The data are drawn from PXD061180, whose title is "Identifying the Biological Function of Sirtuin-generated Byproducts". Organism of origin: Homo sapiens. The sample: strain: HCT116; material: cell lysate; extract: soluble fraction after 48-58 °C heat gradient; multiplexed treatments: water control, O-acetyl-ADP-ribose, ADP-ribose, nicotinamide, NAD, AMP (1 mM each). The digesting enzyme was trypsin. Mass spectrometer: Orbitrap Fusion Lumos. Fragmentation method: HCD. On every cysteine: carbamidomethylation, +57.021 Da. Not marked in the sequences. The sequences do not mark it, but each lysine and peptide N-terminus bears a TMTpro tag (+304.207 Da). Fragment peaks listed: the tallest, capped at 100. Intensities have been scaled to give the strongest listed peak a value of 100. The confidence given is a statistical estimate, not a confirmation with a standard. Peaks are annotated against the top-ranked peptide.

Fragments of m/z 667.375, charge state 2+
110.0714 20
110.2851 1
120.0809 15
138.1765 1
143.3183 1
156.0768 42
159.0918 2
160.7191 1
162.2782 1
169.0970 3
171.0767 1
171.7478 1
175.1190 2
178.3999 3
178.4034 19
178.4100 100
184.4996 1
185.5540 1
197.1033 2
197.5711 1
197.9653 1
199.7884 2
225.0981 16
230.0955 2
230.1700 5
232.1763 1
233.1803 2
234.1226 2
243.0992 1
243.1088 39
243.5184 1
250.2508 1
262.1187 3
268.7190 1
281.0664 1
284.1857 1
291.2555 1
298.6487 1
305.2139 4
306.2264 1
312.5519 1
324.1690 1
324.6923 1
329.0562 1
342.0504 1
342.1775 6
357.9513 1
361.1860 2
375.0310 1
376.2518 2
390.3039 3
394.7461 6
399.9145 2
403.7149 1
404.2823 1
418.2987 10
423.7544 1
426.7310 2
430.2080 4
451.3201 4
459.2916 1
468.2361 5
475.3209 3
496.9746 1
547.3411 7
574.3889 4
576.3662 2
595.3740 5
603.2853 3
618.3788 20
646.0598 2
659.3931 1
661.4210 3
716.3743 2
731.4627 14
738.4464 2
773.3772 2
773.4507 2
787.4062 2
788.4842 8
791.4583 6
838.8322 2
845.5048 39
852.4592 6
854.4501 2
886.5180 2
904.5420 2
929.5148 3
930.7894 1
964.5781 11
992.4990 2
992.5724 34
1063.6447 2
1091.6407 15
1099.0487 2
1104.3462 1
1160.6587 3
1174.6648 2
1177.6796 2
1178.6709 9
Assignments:
ion	m/z
y(1)	156.0768
y(2)	243.1088
b(6)	845.5048
b(7)	992.5724
Imm-H	110.0714
b(3)	618.3788
y(2)-H2O	225.0981
b(8)	1091.6407
Imm-F	120.0809
b(4)	731.4627
a(7)	964.5781
b(1)	418.2987
b(9)	1178.6709
b(5)	788.4842
b(2)	547.3411
y(3)	342.1775
whole tag	305.2139
y(6)	603.2853
b(9)-H2O	1160.6587
int GGF	262.1187
a(1)	390.3039
a(8)	1063.6447
y(8)	787.4062
y(7)	716.3743
int GGFV	361.1860
y(3)-H2O	324.1690
Proposed sequence: IEALGGFVSH - 0.99
Mods: only the fixed ones; Chemical formula: C55[13C]7H97N13[15N]2O17; Calculated mass: 1332.7362 Da; Backbone bonds with an ion: 9 of 9; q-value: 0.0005; From protein: Protein phosphatase 1F (PPM1F, P49593); Protein positions: 303-312; Observed mass: 1332.735 Da; Residues whose order the peaks leave open: none